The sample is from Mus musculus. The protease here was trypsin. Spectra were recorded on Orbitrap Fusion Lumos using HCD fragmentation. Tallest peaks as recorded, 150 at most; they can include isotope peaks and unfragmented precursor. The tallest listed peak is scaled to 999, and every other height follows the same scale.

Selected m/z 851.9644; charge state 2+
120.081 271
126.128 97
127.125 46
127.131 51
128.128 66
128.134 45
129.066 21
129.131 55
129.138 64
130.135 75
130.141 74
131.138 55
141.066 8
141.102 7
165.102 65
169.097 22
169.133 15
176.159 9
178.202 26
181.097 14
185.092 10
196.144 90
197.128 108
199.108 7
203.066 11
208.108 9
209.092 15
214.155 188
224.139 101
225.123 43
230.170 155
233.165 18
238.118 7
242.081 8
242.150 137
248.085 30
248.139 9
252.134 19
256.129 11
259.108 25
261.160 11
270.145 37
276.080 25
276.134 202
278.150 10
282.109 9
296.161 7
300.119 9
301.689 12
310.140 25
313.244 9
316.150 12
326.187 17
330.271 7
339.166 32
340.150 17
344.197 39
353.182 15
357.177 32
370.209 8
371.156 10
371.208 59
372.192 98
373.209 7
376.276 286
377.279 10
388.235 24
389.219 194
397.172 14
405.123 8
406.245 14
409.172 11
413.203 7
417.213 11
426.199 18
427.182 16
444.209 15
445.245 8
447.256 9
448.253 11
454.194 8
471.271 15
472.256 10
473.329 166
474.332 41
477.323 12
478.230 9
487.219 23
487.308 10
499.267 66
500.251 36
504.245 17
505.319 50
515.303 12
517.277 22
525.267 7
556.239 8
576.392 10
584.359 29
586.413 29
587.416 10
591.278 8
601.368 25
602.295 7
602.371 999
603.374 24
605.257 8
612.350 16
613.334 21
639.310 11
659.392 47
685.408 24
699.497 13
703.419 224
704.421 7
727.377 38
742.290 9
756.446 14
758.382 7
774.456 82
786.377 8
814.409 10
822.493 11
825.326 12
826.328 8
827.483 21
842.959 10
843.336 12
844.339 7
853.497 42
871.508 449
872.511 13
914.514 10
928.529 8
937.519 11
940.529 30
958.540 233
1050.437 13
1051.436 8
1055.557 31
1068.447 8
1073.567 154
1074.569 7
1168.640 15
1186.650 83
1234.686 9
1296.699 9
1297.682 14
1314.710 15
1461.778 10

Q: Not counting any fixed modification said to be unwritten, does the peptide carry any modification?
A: Yes - a TMT 6/10/11-plex tag on K13.

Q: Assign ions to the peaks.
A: 120.081 imm. F | 126.128 reporter ion | 127.125 reporter ion | 127.131 reporter ion | 128.128 reporter ion | 128.134 reporter ion | 129.131 reporter ion | 129.138 reporter ion | 130.135 reporter ion | 130.141 reporter ion | 131.138 reporter ion | 141.102 internal PA-CO | 169.097 internal PA | 181.097 internal TP-H2O | 185.092 internal SP | 199.108 internal TP | 203.066 internal DS | 214.155 a2 | 224.139 b2-H2O | 225.123 b2-NH3 | 230.170 tag ion | 233.165 internal LF-CO | 238.118 internal SPA-H2O | 242.150 b2 | 248.139 internal FQ-CO | 252.134 internal PAT-H2O | 256.129 internal SPA | 261.160 internal LF | 270.145 internal PAT | 276.134 internal FQ | 282.109 internal DSP-H2O | 300.119 internal DSP | 316.150 internal LDS | 357.177 internal QLD | 371.156 internal DSPA | 371.208 b3-H2O | 372.192 b3-NH3 | 376.276 y1 | 377.279 y1 13C | 389.219 b3 | 413.203 internal LDSP | 444.209 internal QLDS | 487.308 y2-H2O | 499.267 b4-H2O | 500.251 b4-NH3 | 504.245 internal FQLD | 505.319 y2 | 517.277 b4 | 584.359 y3-H2O | 602.371 y3 | 603.374 y3 13C | 612.350 b5-H2O | 613.334 b5-NH3 | 685.408 y4-H2O | 703.419 y4 | 704.421 y4 13C | 727.377 b6-H2O | 756.446 y5-H2O | 774.456 y5 | 814.409 b7-H2O | 842.959 prec-H2O²⁺ | 871.508 y6 | 872.511 y6 13C | 940.529 y7-H2O | 958.540 y7 | 1055.557 y8-H2O | 1073.567 y8 | 1074.569 y8 13C | 1168.640 y9-H2O | 1186.650 y9 | 1296.699 y10-H2O | 1297.682 y10-NH3 | 1314.710 y10 | 1461.778 y11

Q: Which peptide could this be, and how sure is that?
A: QLFQLDSPATPEK[TMT6plex] 99%